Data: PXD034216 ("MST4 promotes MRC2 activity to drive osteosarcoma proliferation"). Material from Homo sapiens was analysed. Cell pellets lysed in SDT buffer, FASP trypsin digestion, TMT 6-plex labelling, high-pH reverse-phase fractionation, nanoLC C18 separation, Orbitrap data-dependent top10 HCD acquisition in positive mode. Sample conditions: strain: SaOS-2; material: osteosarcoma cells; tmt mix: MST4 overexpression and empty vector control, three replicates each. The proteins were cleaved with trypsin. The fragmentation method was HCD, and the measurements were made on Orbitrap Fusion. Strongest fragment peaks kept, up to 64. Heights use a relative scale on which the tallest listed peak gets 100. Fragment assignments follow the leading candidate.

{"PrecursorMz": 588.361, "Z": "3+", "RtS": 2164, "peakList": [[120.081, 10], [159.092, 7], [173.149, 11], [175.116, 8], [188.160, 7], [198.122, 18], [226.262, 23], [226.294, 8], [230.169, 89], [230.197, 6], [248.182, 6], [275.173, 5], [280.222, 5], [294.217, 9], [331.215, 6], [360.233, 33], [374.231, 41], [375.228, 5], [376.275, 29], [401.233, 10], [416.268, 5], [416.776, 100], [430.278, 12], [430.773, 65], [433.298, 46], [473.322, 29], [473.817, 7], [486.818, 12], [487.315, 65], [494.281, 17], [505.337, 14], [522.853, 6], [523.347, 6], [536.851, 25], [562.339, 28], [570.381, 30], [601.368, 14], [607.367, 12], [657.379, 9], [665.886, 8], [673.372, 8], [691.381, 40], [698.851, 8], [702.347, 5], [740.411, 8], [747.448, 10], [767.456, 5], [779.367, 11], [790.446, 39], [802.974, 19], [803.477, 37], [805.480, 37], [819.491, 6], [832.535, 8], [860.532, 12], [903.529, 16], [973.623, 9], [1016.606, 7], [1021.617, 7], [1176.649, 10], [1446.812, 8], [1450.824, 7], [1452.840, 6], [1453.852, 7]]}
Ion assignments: y1 +K[+229.1629] 376.275, y2 +G 433.298, y3 +E 562.339, y4 +E 691.381, y5 +V 790.446, y6 +I 903.529, y7 +I 1016.606, y8 +C[+57.0215] 1176.649, b1++ +[+229.1629]-K[+229.1629] 294.217, b2 +C[+57.0215] 747.448, b2++ 374.231, b3 +I 860.532, b3++ 430.773, b4 +I 973.623, b4++ 487.315, b5++ +V 536.851, b6++ +E 601.368, b7++ +E 665.886, y2-NH3 416.268, y4-H2O 673.372, b7-NH3++ 657.379, a3 832.535, tag ion 230.169
Possible peptides:
1. [+229.1629]-K[+229.1629]C[+57.0215]IIVEEGK[+229.1629], very high, 99%
Mods: a TMT 6/10/11-plex tag on the N-terminus, a TMT 6/10/11-plex tag on K1, carbamidomethylation on C2 and a TMT 6/10/11-plex tag on K9 | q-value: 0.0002 | From protein: Destrin (DSTN, P60981) | Protein's organism: Homo sapiens | Observed mass: 1762.061 Da